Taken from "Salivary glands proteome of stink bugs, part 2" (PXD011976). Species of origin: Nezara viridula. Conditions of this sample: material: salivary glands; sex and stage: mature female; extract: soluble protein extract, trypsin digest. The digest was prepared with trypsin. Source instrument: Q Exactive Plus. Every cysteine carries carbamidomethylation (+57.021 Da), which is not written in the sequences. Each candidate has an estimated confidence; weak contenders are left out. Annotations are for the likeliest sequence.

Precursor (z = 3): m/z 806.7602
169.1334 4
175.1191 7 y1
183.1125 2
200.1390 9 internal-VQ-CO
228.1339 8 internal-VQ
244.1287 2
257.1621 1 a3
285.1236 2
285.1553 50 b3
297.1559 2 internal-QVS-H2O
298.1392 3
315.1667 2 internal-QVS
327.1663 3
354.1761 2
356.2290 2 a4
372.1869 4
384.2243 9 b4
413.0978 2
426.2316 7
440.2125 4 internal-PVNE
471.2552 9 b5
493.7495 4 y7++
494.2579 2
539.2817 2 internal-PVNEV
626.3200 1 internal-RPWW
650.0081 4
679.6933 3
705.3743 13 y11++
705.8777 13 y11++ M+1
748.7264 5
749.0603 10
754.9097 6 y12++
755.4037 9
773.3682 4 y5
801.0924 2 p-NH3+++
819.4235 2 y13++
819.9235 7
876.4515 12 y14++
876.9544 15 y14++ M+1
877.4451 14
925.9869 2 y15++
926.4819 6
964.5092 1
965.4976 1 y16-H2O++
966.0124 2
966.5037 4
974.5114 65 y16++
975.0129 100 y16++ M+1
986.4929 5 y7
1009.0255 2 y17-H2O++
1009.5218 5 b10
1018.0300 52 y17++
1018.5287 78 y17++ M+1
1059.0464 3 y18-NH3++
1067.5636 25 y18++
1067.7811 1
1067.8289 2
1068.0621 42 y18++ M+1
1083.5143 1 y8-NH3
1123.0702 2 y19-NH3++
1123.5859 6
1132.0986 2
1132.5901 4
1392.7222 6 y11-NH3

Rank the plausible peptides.
  GVQVSPVNEVPVLNGRPWWER (firm, 99%)

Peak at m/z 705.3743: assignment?
m/z 705.3743 corresponds to y11++, i.e. the last 11 residues (PVLNGRPWWER), charge 2+.

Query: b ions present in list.
b3, b4, b5 and b10.

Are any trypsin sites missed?
Count: 0.

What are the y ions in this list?
y1, y5, y7, y11, y12, y13, y14, y15, y16, y17 and y18.